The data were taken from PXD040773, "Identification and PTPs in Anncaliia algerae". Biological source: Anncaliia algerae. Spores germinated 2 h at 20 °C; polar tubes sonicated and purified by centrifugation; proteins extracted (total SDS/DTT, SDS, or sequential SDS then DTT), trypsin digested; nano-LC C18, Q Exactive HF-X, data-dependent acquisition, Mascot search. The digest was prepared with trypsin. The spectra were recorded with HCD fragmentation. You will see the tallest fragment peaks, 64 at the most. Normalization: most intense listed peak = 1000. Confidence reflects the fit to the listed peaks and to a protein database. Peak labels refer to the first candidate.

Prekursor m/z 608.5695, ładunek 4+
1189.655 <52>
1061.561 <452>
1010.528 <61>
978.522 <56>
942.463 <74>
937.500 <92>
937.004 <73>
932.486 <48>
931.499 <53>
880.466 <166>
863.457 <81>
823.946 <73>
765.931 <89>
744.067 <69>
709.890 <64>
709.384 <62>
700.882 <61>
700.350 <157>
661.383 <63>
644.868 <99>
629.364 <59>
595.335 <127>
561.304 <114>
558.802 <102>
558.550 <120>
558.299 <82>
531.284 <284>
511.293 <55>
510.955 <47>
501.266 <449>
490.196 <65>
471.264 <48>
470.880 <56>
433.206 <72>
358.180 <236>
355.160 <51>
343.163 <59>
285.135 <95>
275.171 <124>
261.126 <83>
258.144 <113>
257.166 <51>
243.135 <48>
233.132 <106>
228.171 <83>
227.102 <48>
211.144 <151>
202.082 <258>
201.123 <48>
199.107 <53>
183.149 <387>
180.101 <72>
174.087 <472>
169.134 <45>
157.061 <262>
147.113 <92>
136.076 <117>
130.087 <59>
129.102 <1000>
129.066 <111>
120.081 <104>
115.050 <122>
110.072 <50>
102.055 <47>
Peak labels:
147.11 → y1
275.17 → y2
501.27 → y4
629.36 → y5
863.46 → y7
1061.56 → y9
531.28 → y9++
1189.66 → y10
595.34 → y10++
644.87 → y11++
709.38 → y12++
765.93 → y13++
510.96 → y13+++
880.47 → y15++
937.00 → y16++
1010.53 → y17++
744.07 → y19+++
558.30 → y19++++
202.08 → b2
129.10 → y1-H2O
130.09 → y1-NH3
258.14 → y2-NH3
700.88 → y12-NH3++
978.52 → y17-CH4SO++
174.09 → a2
183.15 → internal-PI-CO
199.11 → internal-PT
211.14 → internal-PI
227.10 → internal-PE
228.17 → internal-VK
233.13 → internal-IM(ox)-CO
243.14 → internal-LE
261.13 → internal-IM(ox)
343.16 → internal-IND
355.16 → internal-PEQ
358.18 → internal-PIM(ox)
433.21 → internal-PTYA
471.26 → internal-PIM(ox)I
490.20 → internal-M(ox)IND
561.30 → internal-PTYAK
102.06 → immonium E
136.08 → immonium Y
511.29 → y13+++ isotope
558.55 → y19++++ isotope
558.80 → y19++++ 2nd isotope
709.89 → y12++ isotope
937.50 → y16++ isotope
Best candidate: NSPIM(ox)INDLEVKPTYAKPEQK
Estimated probability: 99%
Modified residues: oxidation on M5 | Chemical formula: C107H175N27O35S | Mass error: +1.0 ppm | Intensity explained: 82% | Protein: RRM domain-containing protein (H312_02562, A0A059EZA8) | Position in protein: 42-62 | Protein's organism: Anncaliia algerae | Order taken from the database: N1-S2, P3-I4, N7-D8, P13-T14, Y15-A16, P18-E19